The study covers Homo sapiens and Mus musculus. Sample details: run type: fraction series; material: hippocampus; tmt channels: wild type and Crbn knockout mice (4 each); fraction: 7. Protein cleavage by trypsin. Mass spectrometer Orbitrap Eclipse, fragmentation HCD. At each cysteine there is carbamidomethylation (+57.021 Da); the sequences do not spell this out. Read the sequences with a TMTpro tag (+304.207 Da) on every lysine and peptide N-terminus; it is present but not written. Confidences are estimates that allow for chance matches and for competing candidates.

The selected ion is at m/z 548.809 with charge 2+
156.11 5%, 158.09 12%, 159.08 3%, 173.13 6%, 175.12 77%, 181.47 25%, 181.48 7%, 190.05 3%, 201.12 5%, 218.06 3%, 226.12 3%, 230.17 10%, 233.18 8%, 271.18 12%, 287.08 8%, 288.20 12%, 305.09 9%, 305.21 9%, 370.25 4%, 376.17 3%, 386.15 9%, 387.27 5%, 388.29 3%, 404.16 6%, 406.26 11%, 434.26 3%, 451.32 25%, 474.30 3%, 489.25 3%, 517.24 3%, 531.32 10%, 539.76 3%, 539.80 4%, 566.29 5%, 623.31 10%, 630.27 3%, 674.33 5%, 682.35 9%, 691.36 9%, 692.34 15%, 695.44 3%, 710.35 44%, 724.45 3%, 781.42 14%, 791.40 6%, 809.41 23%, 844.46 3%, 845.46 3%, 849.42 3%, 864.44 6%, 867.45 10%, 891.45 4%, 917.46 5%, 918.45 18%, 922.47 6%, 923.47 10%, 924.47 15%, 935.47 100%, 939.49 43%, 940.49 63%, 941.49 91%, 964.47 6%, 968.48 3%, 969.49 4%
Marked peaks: 158.09: y1-NH3+; 175.12: y1+; 271.18: y2-NH3+; 287.08: internal CGS-H2O; 288.20: y2+; 305.09: internal CGS; 305.21: cleaved tag; 370.25: y3-NH3+; 387.27: y3+; 404.16: internal CGSV; 406.26: b1+; 474.30: y4+; 531.32: y5+; 539.80: p-H2O++; 566.29: b2+; 623.31: b3+; 674.33: y6-NH3+; 682.35: a4+; 691.36: y6+; 692.34: b4-H2O+; 710.35: b4+; 781.42: a5+; 791.40: b5-H2O+; 809.41: b5+
Plausible peptides:
#1 TCGSVLR 0.99
Mods: only the fixed ones
Chemical formula: C39[13C]7H82N12[15N]2O14S
Theoretical neutral mass: 1095.6031 Da
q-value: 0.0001
Residues whose order the peaks leave open: none